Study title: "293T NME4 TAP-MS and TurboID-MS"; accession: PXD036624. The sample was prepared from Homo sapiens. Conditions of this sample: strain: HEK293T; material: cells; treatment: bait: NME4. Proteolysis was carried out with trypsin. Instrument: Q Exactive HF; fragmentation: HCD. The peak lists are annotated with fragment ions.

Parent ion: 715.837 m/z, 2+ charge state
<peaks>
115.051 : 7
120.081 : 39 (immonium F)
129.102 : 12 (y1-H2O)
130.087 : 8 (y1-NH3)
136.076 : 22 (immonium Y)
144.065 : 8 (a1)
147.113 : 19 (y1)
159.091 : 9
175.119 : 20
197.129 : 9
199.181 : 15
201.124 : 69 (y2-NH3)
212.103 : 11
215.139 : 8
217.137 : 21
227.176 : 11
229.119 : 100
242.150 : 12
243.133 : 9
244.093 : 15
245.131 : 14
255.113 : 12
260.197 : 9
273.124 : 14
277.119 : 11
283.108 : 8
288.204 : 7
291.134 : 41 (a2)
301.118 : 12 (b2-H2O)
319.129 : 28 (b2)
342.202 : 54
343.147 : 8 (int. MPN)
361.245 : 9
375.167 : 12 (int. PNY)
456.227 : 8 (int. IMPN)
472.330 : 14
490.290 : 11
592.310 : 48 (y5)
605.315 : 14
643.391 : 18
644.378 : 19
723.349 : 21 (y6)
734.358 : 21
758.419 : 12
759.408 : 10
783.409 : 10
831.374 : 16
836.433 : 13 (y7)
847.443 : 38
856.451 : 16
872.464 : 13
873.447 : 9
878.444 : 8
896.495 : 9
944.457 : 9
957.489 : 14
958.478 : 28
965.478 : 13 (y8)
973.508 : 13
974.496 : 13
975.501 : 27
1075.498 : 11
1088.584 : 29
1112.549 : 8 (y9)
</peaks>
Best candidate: [Acetyl]-EFFEIMPNYAK, moderate, 80%